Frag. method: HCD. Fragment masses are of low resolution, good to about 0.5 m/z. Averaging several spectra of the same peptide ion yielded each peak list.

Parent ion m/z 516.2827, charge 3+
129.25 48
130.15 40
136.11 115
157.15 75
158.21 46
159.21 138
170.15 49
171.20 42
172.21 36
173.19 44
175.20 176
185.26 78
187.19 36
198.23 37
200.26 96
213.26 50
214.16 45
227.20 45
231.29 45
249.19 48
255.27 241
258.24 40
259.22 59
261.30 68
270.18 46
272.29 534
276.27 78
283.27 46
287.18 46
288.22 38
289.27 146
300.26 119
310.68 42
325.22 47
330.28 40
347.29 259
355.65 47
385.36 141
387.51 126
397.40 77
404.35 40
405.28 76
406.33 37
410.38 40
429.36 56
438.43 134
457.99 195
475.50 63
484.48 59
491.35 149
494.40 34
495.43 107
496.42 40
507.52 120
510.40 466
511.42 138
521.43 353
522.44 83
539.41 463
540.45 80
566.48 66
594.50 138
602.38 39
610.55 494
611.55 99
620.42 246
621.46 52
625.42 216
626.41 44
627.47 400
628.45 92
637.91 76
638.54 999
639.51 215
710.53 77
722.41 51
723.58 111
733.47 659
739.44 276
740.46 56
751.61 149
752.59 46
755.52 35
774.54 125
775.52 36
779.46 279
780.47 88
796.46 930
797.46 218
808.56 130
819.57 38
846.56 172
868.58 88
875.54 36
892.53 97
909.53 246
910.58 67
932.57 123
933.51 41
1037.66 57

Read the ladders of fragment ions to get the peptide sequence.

Neutral precursor mass: 1545.826 Da, from m/z 516.2827 at charge 3+.

In the y series, reading runs from the C-terminus and begins at water plus a proton (19.018):
y1 175.20: +156.18 = R
y2 276.27: +101.07 = T
y3 347.29: +71.02 = A
y4 510.40: +163.11 = Y
y5 625.42: +115.02 = D
y6 739.44: +114.02 = N
y7 796.46: +57.02 = G
y8 909.53: +113.07 = L/I
The whole peptide (MH+) lies 637.30 above the last y ion, matching an unresolved gap

b series, N-terminal end first, starting from the mass of a proton (1.007):
b(n) 325.22: +324.21 = an unresolved gap
b(n) 438.43: +113.21 = L/I
b(n) 539.41: +100.98 = T
b(n) 638.54: +99.13 = V
b(n) 751.61: +113.07 = L/I
b(n) 808.56: +56.95 = G
b(n) 1037.66: +229.10 = tentatively D + N, or K/Q + T, order unknown

Sequence with mass gaps: {324.21}LTVLGNDYATR. Leu and Ile weigh the same, so both are written L.

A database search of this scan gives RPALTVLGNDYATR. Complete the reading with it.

RPA accounts for the 324.21 gap (calc. 324.191).
Peptide mass: 1545.826 Da (calculated).

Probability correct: 0.99
Identified fragments:
a1+: 129.25
immonium Y: 136.11
y1+: 175.20
y2-H2O+: 258.24
y2-NH3+: 259.22
y2+: 276.27
b3+: 325.22
y3-NH3+: 330.28
y3+: 347.29
b4+: 438.43
y4+: 510.40
y4+ M+1: 511.42
b5-H2O+: 521.43
b5+: 539.41
b5+ M+1: 540.45
b6-H2O+: 620.42
y5+: 625.42
y5+ M+1: 626.41
b12-H2O++: 627.47
b6+: 638.54
b6+ M+1: 639.51
y6-NH3+: 722.41
y6+: 739.44
y6+ M+1: 740.46
b7+: 751.61
b7+ M+1: 752.59
y7-NH3+: 779.46
y7-NH3+ M+1: 780.47
y7+: 796.46
y7+ M+1: 797.46
b8+: 808.56
y8-NH3+: 892.53
y8+: 909.53
y8+ M+1: 910.58
b10+: 1037.66